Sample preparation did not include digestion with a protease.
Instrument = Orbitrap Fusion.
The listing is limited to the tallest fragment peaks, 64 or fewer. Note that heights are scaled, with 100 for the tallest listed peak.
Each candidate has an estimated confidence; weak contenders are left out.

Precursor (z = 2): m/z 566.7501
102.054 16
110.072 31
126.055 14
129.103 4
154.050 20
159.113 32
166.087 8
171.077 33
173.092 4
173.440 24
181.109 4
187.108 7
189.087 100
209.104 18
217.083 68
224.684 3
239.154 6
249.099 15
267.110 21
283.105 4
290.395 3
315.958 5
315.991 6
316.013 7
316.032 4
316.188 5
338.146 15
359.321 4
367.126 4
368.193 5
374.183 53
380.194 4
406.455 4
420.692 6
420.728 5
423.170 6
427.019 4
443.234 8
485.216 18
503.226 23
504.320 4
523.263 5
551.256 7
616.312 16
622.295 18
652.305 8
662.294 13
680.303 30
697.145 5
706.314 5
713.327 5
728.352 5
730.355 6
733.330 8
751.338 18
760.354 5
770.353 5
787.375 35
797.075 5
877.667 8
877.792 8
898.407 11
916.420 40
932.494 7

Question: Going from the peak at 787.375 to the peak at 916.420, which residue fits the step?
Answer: The spacing comes out at 129.045. That corresponds to glutamate (E), residue mass 129.043.

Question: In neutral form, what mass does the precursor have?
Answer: The calculation (m/z − 1.00728) × 2 returns 1131.486 Da.

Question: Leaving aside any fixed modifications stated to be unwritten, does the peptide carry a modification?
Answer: Modifications to report: none.

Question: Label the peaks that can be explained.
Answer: [(102.05, "immonium E"), (110.07, "immonium H"), (166.09, "y1"), (181.11, "internal HA-CO"), (189.09, "a2"), (209.10, "internal HA"), (217.08, "b2"), (249.10, "internal EH-H2O"), (267.11, "internal EH"), (338.15, "internal EHA"), (374.18, "y3"), (380.19, "internal IEH"), (485.22, "y4-H2O"), (503.23, "y4"), (616.31, "y5"), (713.33, "y6-NH3"), (730.36, "y6"), (770.35, "y7-NH3"), (787.38, "y7"), (898.41, "y8-H2O"), (916.42, "y8")]

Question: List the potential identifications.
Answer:
- SEEGNIEHAF (prob. 0.99)

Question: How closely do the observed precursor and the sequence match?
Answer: The error is +2.1 ppm, given a calculated m/z of 566.7489.

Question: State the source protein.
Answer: STAM-binding protein (STAMBP, O95630), residues 51 to 60.

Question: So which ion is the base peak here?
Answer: The m/z 189.087 peak is a2, meaning the first 2 residues (SE), charge 1+, minus CO.

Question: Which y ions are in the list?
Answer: y1, y3, y4, y5, y6, y7 and y8.